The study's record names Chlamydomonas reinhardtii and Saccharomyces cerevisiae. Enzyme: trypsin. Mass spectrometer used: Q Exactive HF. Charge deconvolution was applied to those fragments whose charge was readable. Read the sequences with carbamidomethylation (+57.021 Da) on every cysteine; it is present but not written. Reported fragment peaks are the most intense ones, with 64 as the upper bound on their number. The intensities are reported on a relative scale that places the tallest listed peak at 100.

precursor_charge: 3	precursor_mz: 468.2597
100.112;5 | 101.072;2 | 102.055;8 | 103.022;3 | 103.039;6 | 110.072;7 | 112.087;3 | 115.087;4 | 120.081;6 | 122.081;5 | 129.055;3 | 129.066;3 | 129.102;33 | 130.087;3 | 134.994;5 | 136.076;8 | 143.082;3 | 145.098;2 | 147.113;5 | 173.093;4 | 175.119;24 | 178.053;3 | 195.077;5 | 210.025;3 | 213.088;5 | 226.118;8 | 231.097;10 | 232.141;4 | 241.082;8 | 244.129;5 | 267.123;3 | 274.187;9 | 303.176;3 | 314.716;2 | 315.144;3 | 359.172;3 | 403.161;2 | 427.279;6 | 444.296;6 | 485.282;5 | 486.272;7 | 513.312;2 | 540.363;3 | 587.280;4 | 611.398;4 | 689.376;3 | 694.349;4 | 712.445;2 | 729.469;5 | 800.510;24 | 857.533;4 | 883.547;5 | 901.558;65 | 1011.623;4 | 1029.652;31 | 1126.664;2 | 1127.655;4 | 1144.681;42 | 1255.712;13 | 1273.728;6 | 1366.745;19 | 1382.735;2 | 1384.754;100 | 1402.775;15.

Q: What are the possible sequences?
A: EEDKTATAILRR (firm)

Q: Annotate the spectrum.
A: 102.055 [a1] | 112.087 [imm R-NH3] | 145.098 [TA-CO internal] | 173.093 [TA internal] | 175.119 [y1] | 231.097 [a2] | 241.082 [b2-H2O] | 244.129 [DK internal] | 314.716 [y5++] | 427.279 [y3-NH3] | 540.363 [y4-NH3] | 611.398 [y5-NH3] | 712.445 [y6-NH3] | 729.469 [y6] | 800.510 [y7] | 883.547 [y8-H2O] | 901.558 [y8] | 1029.652 [y9] | 1126.664 [y10-H2O] | 1127.655 [y10-NH3] | 1144.681 [y10] | 1255.712 [y11-H2O] | 1273.728 [y11]

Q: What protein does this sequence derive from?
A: Cell division control protein 48 (CDC48, P25694, Saccharomyces cerevisiae), residues 18 to 29.

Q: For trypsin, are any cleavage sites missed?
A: The peptide has 2, after K4 and R11.